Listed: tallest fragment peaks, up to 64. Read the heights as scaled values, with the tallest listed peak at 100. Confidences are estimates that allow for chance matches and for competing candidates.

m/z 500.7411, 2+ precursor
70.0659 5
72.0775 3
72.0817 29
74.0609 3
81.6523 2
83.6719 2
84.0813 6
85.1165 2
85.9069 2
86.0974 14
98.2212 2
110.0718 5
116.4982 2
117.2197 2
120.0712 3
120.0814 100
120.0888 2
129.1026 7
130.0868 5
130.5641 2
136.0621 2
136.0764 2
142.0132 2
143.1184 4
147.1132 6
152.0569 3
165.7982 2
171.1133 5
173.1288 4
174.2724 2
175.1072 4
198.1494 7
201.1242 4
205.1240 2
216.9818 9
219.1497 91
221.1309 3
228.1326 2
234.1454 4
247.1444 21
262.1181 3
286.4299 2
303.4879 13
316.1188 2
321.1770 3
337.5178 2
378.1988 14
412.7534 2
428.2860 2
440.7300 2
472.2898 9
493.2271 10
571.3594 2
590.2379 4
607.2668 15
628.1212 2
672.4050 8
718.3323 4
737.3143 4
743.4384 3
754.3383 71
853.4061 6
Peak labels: y1+ +K = 147.1132 | y2+ +S = 234.1454 | y3+ +S = 321.1770 | y4+ +G = 378.1988 | y5+ +D = 493.2271 | y6+ +N = 607.2668 | y7+ +F = 754.3383 | y8+ +V = 853.4061 | b2+ +FV = 247.1444 | y1-H2O+ = 129.1026 | y1-NH3+ = 130.0868 | y6-NH3+ = 590.2379 | y7-NH3+ = 737.3143 | a2+ = 219.1497 | internal-FN = 262.1181 | immonium V = 72.0817 | immonium K-NH3 = 84.0813 | immonium F = 120.0814
Best candidate: FVFNDGSSK
Confidence in the match: 99%
Mods: none
Chemical formula: C45H65N11O15
Monoisotopic mass: 999.4662 Da
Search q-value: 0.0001
Precursor neutral mass: 999.468 Da
Order not shown by the fragments: none

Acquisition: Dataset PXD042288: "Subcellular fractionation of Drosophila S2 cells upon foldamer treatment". This one is from Drosophila melanogaster. Sample details: material: cultured cells; medium: Schneider's Drosophila medium; time: 48 h. Enzyme: trypsin. Mass spectrometer: Q Exactive HF. Fragmentation method: HCD.